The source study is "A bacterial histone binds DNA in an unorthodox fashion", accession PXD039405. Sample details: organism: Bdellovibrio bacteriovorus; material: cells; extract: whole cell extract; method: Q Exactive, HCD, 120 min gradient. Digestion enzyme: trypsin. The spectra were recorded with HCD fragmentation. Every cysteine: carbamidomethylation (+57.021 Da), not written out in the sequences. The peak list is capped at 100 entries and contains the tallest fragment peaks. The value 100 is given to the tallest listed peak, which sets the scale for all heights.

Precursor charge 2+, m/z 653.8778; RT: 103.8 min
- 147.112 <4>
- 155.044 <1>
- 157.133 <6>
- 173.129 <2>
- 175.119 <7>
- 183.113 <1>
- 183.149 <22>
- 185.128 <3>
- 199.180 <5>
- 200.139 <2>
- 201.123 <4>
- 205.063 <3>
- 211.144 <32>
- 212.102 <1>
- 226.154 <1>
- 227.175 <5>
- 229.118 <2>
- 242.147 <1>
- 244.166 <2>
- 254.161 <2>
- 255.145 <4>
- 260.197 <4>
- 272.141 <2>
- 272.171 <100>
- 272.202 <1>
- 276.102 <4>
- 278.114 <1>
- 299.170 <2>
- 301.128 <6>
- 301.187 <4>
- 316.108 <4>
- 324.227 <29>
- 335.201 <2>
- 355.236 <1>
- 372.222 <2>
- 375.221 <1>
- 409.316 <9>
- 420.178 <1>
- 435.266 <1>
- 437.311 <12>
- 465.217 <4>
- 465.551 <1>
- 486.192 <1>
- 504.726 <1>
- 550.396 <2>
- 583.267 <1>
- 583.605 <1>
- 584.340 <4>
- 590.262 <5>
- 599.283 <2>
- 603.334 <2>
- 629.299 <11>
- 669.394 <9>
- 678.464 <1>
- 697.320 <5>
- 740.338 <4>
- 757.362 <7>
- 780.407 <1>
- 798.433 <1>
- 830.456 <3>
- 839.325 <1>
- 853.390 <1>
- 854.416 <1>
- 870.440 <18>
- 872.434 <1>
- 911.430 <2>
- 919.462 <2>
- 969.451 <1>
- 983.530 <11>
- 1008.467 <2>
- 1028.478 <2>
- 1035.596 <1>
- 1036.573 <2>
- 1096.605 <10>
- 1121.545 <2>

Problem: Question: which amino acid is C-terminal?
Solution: Arginine (R)

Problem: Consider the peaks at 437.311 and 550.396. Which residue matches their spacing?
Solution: With a residue mass of 113.084, leucine or isoleucine (L/I) matches the gap of 113.085.

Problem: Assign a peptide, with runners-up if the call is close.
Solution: PLLILQGANDPR - 99%

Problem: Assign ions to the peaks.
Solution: 175.119 y1+ | 272.171 y2+ | 629.299 y6+ | 757.362 y7+ | 870.440 y8+ | 983.530 y9+ | 1096.605 y10+ | 211.144 b2+ | 324.227 b3+ | 437.311 b4+ | 550.396 b5+ | 254.161 y2-H2O+ | 255.145 y2-NH3+ | 740.338 y7-NH3+ | 183.149 a2+ | 409.316 a4+ | 199.180 int(LL-CO) | 227.175 int(LL) | 299.170 int(LQG) | 355.236 int(ILQ)

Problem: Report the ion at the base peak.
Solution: m/z 272.171 represents y2+, namely the last 2 residues (PR), charge 1+.

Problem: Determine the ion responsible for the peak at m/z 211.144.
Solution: You are looking at b2+ at m/z 211.144, which corresponds to the first 2 residues (PL), charge 1+.

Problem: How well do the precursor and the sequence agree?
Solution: The expected m/z is 653.8775, making the error +0.4 ppm.

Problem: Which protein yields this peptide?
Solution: Dipeptidyl anminopeptidase (B9G79_06675, A0A1Z3N727, Bdellovibrio bacteriovorus), residues 572 to 583.